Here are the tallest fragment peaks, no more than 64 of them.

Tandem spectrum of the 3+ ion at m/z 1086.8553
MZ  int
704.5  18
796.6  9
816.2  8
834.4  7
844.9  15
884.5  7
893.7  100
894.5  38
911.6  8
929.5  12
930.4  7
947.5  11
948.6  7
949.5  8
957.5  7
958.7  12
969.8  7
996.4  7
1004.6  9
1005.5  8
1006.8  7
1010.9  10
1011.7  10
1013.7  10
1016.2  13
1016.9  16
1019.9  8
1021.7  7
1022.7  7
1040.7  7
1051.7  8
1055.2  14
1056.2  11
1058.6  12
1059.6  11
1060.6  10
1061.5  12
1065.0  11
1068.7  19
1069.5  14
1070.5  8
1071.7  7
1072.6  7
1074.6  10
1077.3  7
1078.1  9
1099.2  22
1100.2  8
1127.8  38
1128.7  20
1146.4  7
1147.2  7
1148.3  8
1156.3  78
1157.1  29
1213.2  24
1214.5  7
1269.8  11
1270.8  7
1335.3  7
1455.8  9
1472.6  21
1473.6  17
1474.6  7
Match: ETTEEMLLGGPGQ[Deamidated]EPPPSPSLDDYVRSISR (prob. 75%)
Observed mass: 3257.544 Da
Explained peaks:
704.5 → y12++
796.6 → y14++
844.9 → y15++
893.7 → y16++
929.5 → b8-H2O
930.4 → b8-H2O isotope
947.5 → b8
948.6 → b8 isotope
1004.6 → b9
1022.7 → y18++
1061.5 → b10
1127.8 → y21++
1156.3 → y22++
1213.2 → y23++
1269.8 → y24++
1335.3 → y25++

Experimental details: Experimental condition: run type: standard; material: synthetic tryptic peptide pool. Note that the data were acquired on Orbitrap Fusion ETD with CID fragmentation. Low-resolution MS/MS; allow 0.5 m/z on fragment masses. Material: synthetic peptides.